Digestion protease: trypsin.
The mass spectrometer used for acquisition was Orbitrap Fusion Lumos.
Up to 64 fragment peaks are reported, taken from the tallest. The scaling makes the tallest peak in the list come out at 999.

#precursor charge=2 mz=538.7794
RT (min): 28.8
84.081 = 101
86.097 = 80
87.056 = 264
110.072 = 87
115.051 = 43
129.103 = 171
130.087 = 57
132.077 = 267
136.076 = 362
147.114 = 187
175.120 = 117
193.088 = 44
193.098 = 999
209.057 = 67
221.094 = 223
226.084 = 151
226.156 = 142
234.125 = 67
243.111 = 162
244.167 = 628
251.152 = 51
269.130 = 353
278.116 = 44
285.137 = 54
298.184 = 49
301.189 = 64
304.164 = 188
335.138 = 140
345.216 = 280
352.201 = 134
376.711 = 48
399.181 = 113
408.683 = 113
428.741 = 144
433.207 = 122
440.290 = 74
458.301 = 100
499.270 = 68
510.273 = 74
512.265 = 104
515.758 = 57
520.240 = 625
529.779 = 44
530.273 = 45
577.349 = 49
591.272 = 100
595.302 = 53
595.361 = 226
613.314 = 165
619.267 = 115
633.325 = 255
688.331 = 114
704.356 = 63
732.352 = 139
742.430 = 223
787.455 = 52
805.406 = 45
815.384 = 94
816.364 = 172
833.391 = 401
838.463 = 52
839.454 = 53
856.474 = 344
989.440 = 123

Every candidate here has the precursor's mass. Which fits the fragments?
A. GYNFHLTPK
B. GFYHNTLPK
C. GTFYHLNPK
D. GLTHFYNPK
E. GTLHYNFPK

Answer: A

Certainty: firm, 99%
Identified fragments: {"imm K-NH3": 84.081, "imm L/I": 86.097, "imm N": 87.056, "imm H": 110.072, "y1-H2O": 129.103, "y1-NH3": 130.087, "imm Y": 136.076, "y1": 147.114, "a2": 193.098, "b2": 221.094, "y2-H2O": 226.156, "y2": 244.167, "internal HL": 251.152, "internal YN": 278.116, "internal FH": 285.137, "y5++": 298.184, "b3": 335.138, "y3": 345.216, "internal HLT": 352.201, "internal NFH": 399.181, "y7++": 428.741, "y4-H2O": 440.290, "y4": 458.301, "internal FHLT": 499.270, "y8++": 510.273, "internal NFHL": 512.265, "precursor-H2O++": 529.779, "precursor-NH3++": 530.273, "y5-H2O": 577.349, "a5": 591.272, "y5": 595.361, "b5": 619.267, "a6": 704.356, "b6": 732.352, "y6": 742.430, "b7-H2O": 815.384, "y7-H2O": 838.463, "y7-NH3": 839.454, "y7": 856.474}